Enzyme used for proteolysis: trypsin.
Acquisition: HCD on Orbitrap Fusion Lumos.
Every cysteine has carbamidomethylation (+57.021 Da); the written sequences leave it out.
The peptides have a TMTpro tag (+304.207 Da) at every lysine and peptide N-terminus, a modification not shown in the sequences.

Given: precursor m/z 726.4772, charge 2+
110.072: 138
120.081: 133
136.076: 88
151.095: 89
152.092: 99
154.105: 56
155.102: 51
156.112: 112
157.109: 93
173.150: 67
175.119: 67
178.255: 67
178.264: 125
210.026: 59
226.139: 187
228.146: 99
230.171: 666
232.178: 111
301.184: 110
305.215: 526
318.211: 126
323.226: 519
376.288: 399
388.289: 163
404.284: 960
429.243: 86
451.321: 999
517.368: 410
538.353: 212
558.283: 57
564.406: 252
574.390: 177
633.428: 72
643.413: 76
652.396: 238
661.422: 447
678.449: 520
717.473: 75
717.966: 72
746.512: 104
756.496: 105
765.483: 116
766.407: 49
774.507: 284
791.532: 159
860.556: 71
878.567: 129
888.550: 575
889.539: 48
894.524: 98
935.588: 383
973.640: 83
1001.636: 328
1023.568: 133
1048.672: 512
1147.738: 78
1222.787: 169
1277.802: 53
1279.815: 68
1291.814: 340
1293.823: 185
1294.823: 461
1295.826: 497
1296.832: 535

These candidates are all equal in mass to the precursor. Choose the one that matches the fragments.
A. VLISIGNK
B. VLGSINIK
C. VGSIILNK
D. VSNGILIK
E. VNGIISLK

Answer: B
Matched ions (b and y): 7 for A, 14 for B, 8 for C, 6 for D and 6 for E.

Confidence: confident
Interpreted peaks: 451.321 y1 | 564.406 y2 | 678.449 y3 | 791.532 y4 | 878.567 y5 | 935.588 y6 | 1048.672 y7 | 404.284 b1 | 517.368 b2 | 574.390 b3 | 661.422 b4 | 774.507 b5 | 888.550 b6 | 1001.636 b7 | 860.556 y5-H2O | 643.413 b4-H2O | 756.496 b5-H2O | 376.288 a1 | 633.428 a4 | 746.512 a5 | 973.640 a7 | 717.473 p-H2O^2 | 717.966 p-NH3^2 | 305.215 intact tag